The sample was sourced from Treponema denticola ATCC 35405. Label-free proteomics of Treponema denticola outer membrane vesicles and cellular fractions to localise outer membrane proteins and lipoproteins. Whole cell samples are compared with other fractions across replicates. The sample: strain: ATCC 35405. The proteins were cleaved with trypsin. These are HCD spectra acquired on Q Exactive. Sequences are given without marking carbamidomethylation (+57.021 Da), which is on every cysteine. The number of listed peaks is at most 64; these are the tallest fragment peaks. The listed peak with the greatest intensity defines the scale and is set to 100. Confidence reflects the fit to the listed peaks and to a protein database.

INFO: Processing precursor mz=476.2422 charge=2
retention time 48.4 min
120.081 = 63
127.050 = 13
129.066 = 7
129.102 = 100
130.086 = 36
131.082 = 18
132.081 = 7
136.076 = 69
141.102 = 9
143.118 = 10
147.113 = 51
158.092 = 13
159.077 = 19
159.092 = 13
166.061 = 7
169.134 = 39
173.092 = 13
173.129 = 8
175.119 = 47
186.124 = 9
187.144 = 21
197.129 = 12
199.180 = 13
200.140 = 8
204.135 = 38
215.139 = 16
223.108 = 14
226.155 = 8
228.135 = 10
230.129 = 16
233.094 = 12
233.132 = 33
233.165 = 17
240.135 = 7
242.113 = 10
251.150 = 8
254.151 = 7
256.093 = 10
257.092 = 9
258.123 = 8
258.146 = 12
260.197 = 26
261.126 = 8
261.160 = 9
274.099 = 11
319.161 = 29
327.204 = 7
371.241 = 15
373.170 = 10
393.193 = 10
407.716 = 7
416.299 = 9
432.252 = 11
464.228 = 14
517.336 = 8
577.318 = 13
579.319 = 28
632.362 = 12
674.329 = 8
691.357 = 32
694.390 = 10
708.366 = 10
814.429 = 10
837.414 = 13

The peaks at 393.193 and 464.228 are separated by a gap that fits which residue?
For a gap of 71.035, the match is alanine (A), with residue mass 71.037.

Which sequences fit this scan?
M[+15.9949]INLASMR (very strong)

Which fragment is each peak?
175.119 = y1; 393.193 = y3; 464.228 = y4; 577.318 = y5; 691.357 = y6; 261.126 = b2; 158.092 = y1-NH3; 674.329 = y6-NH3; 197.129 = b2-CH4SO; 233.132 = a2

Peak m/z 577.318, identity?
m/z 577.318, ion y5, the last 5 residues (LASMR), charge 1+.

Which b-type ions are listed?
b2.

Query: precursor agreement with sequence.
The calculated m/z equals 476.2412; accordingly, the error equals +2.2 ppm.

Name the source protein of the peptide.
Phospholipid/glycerol acyltransferase domain-containing protein (TDE_2222, Q73KJ6), residues 160 to 167.